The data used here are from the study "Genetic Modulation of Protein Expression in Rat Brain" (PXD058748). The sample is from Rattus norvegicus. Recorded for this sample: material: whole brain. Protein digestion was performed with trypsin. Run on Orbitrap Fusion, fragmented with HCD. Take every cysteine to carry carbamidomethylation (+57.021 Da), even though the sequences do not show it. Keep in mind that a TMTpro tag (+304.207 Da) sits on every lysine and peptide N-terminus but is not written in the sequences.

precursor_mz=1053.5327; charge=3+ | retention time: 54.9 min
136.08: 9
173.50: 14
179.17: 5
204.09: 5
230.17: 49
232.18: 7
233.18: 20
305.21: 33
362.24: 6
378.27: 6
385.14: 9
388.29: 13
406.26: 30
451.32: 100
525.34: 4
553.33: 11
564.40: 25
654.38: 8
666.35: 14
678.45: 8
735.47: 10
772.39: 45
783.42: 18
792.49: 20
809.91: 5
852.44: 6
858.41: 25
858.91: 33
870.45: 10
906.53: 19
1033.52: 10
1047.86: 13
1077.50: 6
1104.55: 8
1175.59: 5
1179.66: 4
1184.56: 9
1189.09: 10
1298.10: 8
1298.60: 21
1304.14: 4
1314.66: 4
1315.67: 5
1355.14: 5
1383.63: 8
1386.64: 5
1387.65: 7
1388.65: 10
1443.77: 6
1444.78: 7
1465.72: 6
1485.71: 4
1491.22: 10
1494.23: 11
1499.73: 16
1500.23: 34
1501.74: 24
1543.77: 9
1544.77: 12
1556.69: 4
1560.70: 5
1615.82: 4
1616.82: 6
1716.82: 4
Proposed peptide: TFTESYAARPDGDYTSSVNGGNIK
P(correct): 99%
Also possible: none found
PTMs: only the fixed ones
Calculated monoisotopic mass: 3157.5813 Da
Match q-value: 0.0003
Neutral mass: 3157.576 Da
Peaks accounted for:
| m/z | ion |
|---|---|
| 136.08 | imm. Y |
| 305.21 | tag ion |
| 378.27 | a1 |
| 385.14 | int PDGD |
| 406.26 | b1 |
| 451.32 | y1 |
| 525.34 | a2 |
| 553.33 | b2 |
| 564.40 | y2 |
| 654.38 | b3 |
| 666.35 | b9 2+ |
| 678.45 | y3 |
| 735.47 | y4 |
| 772.39 | b11 2+ |
| 783.42 | b4 |
| 792.49 | y5 |
| 852.44 | b5-H2O |
| 858.41 | b13 2+ |
| 858.91 | b13 2+ M+1 |
| 870.45 | b5 |
| 906.53 | y6 |
| 1033.52 | b6 |
| 1047.86 | p-NH3 3+ |
| 1077.50 | b17 2+ |
| 1104.55 | b7 |
| 1175.59 | b8 |
| 1179.66 | y9 |
| 1298.10 | b22 2+ |
| 1298.60 | b22 2+ M+1 |
| 1314.66 | b9-NH3 |
| 1315.67 | b9-NH3 M+1 |
| 1443.77 | y11 |
| 1444.78 | y11 M+1 |
| 1543.77 | b11 |
| 1544.77 | b11 M+1 |
| 1615.82 | y13 |
| 1616.82 | y13 M+1 |